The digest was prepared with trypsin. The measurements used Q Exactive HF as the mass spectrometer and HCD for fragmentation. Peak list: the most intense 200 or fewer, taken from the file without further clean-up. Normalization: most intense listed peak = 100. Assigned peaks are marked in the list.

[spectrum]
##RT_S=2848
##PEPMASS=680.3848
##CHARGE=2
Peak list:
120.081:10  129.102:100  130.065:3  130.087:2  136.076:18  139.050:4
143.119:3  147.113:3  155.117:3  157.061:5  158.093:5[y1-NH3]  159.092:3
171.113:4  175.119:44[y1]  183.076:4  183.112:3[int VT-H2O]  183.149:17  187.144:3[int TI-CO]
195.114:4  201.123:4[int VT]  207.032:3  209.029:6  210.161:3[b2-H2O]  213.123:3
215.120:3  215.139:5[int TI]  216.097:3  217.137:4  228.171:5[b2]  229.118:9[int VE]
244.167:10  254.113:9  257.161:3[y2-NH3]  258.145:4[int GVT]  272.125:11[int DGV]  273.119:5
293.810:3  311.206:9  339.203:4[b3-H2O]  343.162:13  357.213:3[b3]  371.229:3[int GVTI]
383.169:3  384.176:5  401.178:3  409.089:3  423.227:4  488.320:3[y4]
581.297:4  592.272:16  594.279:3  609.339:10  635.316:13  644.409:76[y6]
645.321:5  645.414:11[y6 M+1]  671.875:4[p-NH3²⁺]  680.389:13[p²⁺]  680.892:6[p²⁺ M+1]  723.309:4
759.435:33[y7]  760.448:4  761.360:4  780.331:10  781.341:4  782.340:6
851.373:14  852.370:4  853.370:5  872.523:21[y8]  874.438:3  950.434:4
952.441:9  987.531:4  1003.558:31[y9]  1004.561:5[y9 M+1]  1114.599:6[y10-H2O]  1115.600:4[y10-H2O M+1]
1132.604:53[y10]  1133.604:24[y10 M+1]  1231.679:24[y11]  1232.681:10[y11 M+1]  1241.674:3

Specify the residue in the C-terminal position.
R, that is, arginine.

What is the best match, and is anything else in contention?
1. KVEMLDGVTIVR: 99%

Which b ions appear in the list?
b2 and b3.